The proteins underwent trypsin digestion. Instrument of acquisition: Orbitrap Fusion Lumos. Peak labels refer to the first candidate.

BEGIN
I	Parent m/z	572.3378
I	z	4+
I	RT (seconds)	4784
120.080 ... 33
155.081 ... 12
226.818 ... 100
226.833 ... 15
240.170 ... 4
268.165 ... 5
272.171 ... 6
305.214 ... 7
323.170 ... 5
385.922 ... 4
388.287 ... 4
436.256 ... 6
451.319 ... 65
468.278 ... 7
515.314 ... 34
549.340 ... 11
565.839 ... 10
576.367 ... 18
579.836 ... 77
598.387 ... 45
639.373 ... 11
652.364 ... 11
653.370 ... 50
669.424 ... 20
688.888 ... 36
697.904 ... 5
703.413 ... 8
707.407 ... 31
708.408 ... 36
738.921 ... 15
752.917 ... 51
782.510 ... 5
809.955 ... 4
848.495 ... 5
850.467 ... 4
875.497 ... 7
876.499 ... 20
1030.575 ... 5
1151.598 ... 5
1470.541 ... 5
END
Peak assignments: imm F = 120.080, whole tag = 305.214, y1 = 451.319, b1 = 468.278, b3++ = 515.314, b4++ = 579.836, y2 = 598.387, b5++ = 653.370, y3 = 669.424, b6++ = 688.888, b7++ = 752.917, y4 = 782.510
Shortlist:
- [TMTpro]-YEK[TMTpro]EFAQLAFK[TMTpro] (0.99)
Theoretical neutral mass: 2285.3241 Da
Mass error: -0.9 ppm
Matched intensity: 54%
Bond coverage: 9 of 10
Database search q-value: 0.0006
Order taken from the database: E2-K3